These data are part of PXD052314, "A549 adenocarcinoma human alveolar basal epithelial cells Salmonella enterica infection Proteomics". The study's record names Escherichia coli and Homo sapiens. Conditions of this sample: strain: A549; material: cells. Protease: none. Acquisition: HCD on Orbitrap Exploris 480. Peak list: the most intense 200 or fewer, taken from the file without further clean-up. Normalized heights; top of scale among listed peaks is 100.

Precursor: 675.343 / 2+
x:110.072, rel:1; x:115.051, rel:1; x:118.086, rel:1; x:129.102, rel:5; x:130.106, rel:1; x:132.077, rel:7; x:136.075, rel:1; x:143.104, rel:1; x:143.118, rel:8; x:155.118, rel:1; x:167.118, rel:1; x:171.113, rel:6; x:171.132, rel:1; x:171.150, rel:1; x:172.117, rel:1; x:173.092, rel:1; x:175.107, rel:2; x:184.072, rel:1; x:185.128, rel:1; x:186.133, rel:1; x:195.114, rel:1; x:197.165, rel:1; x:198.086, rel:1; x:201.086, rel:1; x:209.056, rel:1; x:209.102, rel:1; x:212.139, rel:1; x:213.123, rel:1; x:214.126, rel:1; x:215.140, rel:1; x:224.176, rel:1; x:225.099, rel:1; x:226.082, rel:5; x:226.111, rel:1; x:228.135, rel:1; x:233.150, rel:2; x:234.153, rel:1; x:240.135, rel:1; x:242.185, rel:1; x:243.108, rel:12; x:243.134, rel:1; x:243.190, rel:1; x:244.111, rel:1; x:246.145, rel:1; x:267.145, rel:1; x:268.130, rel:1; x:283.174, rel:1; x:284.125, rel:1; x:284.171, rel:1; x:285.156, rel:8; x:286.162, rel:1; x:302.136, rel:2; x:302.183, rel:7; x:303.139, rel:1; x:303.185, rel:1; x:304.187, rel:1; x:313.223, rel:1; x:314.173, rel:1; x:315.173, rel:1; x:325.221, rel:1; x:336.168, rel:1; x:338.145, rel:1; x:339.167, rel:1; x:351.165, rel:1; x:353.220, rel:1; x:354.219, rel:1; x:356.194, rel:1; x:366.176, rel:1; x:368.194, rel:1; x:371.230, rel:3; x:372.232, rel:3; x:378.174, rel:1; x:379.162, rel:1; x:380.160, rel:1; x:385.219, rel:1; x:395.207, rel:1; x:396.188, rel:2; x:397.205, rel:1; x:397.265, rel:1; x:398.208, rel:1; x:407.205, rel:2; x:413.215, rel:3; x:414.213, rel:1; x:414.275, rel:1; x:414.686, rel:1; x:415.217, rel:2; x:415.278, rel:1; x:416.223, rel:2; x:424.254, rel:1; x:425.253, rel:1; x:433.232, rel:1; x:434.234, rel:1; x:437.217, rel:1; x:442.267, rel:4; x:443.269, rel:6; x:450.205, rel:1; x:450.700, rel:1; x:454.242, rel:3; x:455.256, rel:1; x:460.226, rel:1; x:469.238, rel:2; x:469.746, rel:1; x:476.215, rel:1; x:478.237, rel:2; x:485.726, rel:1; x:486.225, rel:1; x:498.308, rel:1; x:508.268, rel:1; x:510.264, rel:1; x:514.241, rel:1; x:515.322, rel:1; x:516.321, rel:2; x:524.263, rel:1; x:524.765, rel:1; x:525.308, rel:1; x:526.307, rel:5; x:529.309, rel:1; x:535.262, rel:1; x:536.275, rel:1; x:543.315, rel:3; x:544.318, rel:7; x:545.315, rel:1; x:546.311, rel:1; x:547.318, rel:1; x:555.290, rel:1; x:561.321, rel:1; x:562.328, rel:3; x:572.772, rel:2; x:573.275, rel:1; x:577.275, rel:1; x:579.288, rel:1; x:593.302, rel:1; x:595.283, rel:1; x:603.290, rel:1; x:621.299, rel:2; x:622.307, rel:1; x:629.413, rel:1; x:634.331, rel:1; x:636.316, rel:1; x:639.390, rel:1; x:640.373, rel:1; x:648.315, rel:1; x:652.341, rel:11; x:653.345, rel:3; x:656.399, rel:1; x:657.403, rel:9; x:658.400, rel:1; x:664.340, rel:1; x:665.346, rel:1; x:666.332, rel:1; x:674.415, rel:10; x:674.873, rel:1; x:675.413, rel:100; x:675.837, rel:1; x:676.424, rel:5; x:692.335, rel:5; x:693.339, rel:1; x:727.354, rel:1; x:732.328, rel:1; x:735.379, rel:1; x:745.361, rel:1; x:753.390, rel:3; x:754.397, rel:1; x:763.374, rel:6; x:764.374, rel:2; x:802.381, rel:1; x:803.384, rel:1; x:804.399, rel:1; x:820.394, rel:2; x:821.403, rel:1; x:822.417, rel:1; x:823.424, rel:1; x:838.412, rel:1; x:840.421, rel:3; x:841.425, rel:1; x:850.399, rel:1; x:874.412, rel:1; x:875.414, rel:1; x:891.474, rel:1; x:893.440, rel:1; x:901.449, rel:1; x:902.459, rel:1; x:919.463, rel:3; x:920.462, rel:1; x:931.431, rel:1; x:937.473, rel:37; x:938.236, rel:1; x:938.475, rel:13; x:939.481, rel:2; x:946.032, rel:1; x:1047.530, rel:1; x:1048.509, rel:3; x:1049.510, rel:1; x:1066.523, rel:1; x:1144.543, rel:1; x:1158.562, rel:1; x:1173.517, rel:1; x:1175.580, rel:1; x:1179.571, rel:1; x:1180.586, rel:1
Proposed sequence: GLNQPSTPTHAAGV [99%]
Intensity explained: 35% | Backbone bonds with an ion: 11 of 13 | Protein: Dual specificity mitogen-activated protein kinase kinase 1 (MAP2K1, Q02750) | Species: Homo sapiens | Neutral mass: 1348.671 Da
Peak assignments: imm(H) at 110.072; y1 at 118.086; a2 at 143.118; b2 at 171.113; b2 M+1 at 172.117; y2 at 175.107; internal HA at 209.102; y3-H2O at 228.135; internal NQ at 243.108; internal NQ M+1 at 244.111; y3 at 246.145; b3-H2O at 267.145; b3-NH3 at 268.130; b3 at 285.156; b3 M+1 at 286.162; internal PTH at 336.168; internal LNQ at 356.194; y8-H2O++ at 368.194; a4 at 385.219; b4-H2O at 395.207; b4-NH3 at 396.188; internal PTHA at 407.205; b4 at 413.215; internal TPTH at 437.217; y5 at 454.242; y10++ at 469.238; b5 at 510.264; y11-H2O++ at 524.263; y11-H2O++ M+1 at 524.765; internal PTHAAG at 535.262; y6 at 555.290; b6-H2O at 579.288; internal PSTPTH at 621.299; internal PSTPTH M+1 at 622.307; y7-H2O at 634.331; y7 at 652.341; y7 M+1 at 653.345; precursor-H2O++ at 666.332; y8-H2O at 735.379; y8 at 753.390; y8 M+1 at 754.397; y9-H2O at 822.417; y9-H2O M+1 at 823.424; y9 at 840.421; y9 M+1 at 841.425; y10-H2O at 919.463; y10-H2O M+1 at 920.462; y10 at 937.473; y10 M+1 at 938.475; y10 M+2 at 939.481; y11-H2O at 1047.530; y11-NH3 at 1048.509; y11-NH3 M+1 at 1049.510; b12-NH3 at 1158.562; b12 at 1175.580; y12 at 1179.571